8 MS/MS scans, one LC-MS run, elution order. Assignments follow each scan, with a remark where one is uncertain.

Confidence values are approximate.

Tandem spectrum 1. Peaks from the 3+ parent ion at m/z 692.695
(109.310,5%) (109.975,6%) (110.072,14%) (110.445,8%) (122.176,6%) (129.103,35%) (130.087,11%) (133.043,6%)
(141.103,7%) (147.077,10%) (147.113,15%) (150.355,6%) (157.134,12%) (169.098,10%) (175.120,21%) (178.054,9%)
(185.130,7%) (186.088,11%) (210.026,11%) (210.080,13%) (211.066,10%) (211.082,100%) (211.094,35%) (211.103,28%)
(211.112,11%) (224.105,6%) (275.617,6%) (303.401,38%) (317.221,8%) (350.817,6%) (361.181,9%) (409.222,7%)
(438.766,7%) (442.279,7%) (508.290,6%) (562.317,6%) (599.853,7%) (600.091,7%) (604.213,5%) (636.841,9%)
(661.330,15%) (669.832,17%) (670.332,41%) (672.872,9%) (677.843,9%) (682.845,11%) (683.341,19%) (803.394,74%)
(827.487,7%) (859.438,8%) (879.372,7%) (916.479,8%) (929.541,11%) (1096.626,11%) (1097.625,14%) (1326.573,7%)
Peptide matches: {"ALSHVVDHGDKLPTSEVDR selected as M+1": "90%"}
Calculated monoisotopic mass: 2074.0443 Da
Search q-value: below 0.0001
Neutral mass: 2075.063 Da (M+1 peak)
Fragment ions: imm. H 110.07, a2 157.13, y1 175.12, b2 185.13, b4 409.22, b5 508.29, b12++ 636.84, y7 803.39

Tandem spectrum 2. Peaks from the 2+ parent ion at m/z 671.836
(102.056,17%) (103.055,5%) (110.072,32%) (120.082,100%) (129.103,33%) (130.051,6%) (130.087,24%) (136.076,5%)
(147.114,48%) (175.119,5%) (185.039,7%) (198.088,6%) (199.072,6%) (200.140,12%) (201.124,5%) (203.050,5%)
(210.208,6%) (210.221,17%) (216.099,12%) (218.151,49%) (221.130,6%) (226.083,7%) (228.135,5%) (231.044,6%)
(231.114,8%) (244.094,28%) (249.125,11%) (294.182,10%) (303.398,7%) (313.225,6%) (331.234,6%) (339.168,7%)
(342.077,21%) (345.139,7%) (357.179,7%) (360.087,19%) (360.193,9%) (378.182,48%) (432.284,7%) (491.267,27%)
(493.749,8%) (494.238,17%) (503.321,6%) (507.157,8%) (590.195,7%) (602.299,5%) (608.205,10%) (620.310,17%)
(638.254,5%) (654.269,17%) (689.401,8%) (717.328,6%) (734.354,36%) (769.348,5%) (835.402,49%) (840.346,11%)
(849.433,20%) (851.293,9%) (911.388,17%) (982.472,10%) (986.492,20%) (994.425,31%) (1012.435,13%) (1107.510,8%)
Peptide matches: {"(fo)-NTLHC(cam)WATIAK": "85%", "something else": "15%"}
Calculated monoisotopic mass: 1341.6500 Da
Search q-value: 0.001
Neutral mass: 1341.657 Da
Fragment ions: imm. H 110.07, y1-H2O 129.10, y1-NH3 130.09, y1 147.11, y2-H2O 200.14, y2-NH3 201.12, a2 216.10, y2 218.15, b2-H2O 226.08, b2 244.09, y3-H2O 313.23, y3 331.23, b3-H2O 339.17, b3 357.18, y4 432.28, y8++ 493.75, b4 494.24, y5 503.32, b5 654.27, y6 689.40, b6 840.35, y7 849.43, b7 911.39, y8 986.49, b8-H2O 994.43, b8 1012.44, b9-H2O 1107.51

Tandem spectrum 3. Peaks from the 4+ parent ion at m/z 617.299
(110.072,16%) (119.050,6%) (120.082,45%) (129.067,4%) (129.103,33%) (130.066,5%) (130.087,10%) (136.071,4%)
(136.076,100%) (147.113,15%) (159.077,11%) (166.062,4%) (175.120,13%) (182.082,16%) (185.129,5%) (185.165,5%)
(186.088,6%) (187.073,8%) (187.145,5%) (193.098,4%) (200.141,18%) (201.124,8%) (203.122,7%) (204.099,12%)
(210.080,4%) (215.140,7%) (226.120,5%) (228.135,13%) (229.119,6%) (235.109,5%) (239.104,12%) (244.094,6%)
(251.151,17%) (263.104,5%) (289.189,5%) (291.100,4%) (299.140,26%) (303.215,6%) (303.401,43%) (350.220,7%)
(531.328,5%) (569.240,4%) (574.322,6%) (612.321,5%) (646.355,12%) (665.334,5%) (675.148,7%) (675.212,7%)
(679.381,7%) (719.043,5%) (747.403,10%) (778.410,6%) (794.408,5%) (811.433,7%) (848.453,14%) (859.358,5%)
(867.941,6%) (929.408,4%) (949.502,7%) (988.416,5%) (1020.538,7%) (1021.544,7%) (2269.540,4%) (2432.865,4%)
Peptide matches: {"YYENVHYDTFLATTTDVERK selected as M+1": "85%", "something else": "15%"}
Calculated monoisotopic mass: 2464.1547 Da
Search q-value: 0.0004
Neutral mass: 2465.167 Da (M+1 peak)
Fragment ions: imm. H 110.07, imm. F 120.08, y1-H2O 129.10, y1-NH3 130.09, imm. Y 136.08, y1 147.11, a2 299.14, y2 303.22, y4 531.33, y5 646.36, y6 747.40, y7 848.45, y8 949.50, y9 1020.54, y9 13C 1021.54

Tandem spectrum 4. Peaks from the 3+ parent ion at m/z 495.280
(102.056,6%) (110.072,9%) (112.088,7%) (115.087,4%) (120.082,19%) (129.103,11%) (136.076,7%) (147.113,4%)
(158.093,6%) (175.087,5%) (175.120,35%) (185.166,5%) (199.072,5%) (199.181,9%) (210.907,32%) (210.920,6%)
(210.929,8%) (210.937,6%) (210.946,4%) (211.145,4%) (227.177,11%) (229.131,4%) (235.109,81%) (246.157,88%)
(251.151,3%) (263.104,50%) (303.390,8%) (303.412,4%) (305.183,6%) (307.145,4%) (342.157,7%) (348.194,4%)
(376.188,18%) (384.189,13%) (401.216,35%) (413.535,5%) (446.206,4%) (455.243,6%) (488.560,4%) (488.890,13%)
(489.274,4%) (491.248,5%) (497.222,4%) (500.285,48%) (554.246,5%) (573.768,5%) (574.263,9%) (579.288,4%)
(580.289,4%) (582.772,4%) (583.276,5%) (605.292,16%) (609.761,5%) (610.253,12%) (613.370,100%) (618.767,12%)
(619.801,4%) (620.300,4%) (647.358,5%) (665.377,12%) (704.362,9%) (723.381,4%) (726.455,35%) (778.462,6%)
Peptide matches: {"FGHLPLLVNADGTK selected as M+2": "90%"}
Calculated monoisotopic mass: 1480.8038 Da
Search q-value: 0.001
Neutral mass: 1482.818 Da (M+2 peak)
Fragment ions: imm. H 110.07, imm. F 120.08, y1-H2O 129.10, y1 147.11, y3 305.18, b3 342.16, b4 455.24, y5 491.25, y6 605.29, b6 665.38, y7 704.36, b7 778.46

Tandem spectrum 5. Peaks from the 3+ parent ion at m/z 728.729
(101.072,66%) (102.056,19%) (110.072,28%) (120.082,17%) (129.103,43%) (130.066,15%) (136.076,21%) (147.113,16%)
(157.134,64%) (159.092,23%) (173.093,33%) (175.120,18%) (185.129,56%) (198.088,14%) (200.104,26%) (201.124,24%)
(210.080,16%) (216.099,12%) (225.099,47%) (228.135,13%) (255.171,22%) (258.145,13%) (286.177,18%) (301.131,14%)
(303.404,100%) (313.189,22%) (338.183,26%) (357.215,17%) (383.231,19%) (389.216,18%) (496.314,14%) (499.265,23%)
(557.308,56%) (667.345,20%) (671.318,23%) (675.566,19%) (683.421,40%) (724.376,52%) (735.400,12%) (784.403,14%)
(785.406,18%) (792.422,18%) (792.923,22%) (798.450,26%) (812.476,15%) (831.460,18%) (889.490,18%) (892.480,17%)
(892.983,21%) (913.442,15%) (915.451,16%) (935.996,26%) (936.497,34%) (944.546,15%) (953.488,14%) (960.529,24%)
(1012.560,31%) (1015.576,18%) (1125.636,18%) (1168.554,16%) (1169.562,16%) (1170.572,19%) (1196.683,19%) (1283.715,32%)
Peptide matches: {"IAQSSINWSALAERVPANQK selected as M+1": "99%"}
Calculated monoisotopic mass: 2182.1495 Da
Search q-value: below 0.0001
Neutral mass: 2183.165 Da (M+1 peak)
Fragment ions: imm. Q 101.07, imm. E 102.06, y1-H2O 129.10, y1 147.11, a2 157.13, imm. W 159.09, b2 185.13, y2-NH3 258.15, b3 313.19, y3 389.22, y5 557.31, y13++ 735.40, y14++ 792.42, y14++ 13C 792.92, y7 812.48, y16++ 892.48, y16++ 13C 892.98, y17++ 936.00, y17++ 13C 936.50, y9 1012.56, y10 1125.64, y11 1196.68, y12 1283.72

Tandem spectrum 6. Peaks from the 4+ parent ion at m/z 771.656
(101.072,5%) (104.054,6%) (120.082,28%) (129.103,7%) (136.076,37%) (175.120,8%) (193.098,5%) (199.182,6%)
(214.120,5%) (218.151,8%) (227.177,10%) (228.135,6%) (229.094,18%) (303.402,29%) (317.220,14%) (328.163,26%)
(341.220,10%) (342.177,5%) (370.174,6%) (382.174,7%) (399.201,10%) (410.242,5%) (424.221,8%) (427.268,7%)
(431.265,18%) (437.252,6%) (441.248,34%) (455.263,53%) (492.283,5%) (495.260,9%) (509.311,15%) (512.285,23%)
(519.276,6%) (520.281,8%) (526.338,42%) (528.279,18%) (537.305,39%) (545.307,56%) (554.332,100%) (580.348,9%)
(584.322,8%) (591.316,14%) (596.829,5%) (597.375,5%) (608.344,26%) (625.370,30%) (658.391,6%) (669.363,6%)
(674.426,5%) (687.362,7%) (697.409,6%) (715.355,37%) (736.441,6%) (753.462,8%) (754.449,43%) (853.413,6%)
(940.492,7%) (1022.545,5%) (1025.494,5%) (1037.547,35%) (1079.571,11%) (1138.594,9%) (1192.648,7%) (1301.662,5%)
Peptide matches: {"RPFNAEPPIGLLAEQFYTPNELFYVR selected as M+2": "98%"}
Calculated monoisotopic mass: 3080.5760 Da
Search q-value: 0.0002
Neutral mass: 3082.595 Da (M+2 peak)
Fragment ions: imm. Q 101.07, imm. F 120.08, imm. Y 136.08, y1 175.12, internal-LFY 424.22, y3 437.25, y8++ 519.28, y4 584.32, b11++ 596.83, a6 687.36, y5 697.41, b6 715.36, y13++ 853.41, y7 940.49, b9 1022.55, y8 1037.55, b10 1079.57, y9 1138.59, b11 1192.65, y10 1301.66

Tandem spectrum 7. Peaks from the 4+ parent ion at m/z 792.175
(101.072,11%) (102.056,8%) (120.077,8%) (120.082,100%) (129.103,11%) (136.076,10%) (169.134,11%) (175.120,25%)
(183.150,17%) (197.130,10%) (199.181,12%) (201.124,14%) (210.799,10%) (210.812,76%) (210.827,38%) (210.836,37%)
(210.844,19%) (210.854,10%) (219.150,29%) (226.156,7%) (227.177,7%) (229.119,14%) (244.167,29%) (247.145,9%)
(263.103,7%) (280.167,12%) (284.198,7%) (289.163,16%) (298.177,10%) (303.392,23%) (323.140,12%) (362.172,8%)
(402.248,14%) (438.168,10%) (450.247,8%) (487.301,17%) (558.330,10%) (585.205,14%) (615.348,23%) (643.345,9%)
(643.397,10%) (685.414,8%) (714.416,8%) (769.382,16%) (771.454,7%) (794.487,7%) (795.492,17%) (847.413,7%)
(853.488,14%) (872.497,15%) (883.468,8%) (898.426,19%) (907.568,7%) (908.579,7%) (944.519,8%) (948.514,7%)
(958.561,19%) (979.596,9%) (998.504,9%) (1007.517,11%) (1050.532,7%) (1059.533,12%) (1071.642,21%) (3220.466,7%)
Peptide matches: {"IIGVMEPLPPNQNTLLEFVDETVGTNVPK selected as M+1": "85%", "something else": "15%"}
Calculated monoisotopic mass: 3163.6475 Da
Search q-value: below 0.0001
Neutral mass: 3164.671 Da (M+1 peak)
Fragment ions: imm. Q 101.07, imm. E 102.06, imm. F 120.08, y1-H2O 129.10, a2 199.18, y2-H2O 226.16, b2 227.18, y2 244.17, b3 284.20, internal-FVD 362.17, y5 558.33, y6 615.35, b6 643.35, y7 714.42, b8 853.49, y9 944.52, y19-H2O++ 1050.53, y10 1059.53

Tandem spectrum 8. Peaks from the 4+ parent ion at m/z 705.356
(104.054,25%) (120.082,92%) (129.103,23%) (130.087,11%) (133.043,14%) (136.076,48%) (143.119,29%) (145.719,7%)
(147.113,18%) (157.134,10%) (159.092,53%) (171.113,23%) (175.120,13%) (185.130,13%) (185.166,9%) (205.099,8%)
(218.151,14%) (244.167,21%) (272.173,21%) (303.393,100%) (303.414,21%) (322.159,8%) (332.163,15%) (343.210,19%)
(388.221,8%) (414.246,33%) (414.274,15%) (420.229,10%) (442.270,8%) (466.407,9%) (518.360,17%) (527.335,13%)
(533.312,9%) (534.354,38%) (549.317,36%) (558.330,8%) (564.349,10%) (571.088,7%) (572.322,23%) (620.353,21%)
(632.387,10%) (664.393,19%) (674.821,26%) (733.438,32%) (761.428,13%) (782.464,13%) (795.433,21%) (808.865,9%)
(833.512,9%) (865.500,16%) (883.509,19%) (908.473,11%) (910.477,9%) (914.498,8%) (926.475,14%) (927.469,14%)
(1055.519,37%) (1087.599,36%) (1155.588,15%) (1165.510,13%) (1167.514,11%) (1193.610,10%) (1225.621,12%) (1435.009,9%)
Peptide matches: {"KGSIWPLTFGLAC(cam)C(cam)AVEMMHIAAPR selected as M+2": "75%", "KGSLWPLTFGLAC(cam)C(cam)AVEMMHIAAPR selected as M+2": "25%"}
Leucine and isoleucine cannot be told apart here.
Neutral mass: 2817.395 Da (M+2 peak)
Fragment ions (best match): imm. M 104.05, imm. F 120.08, imm. C(cam) 133.04, imm. W 159.09, y1 175.12, y2 272.17, y3 343.21, y4 414.25, y5 527.34, b5 572.32, y6 664.39, b7 782.46, y7 795.43, y14++ 808.87, b8-H2O 865.50, b8 883.51, y8 926.48, y9 1055.52, b10 1087.60, y11 1225.62

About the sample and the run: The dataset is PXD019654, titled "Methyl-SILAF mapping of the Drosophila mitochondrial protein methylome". The sample was sourced from Drosophila melanogaster. Digest: trypsin. These are HCD spectra.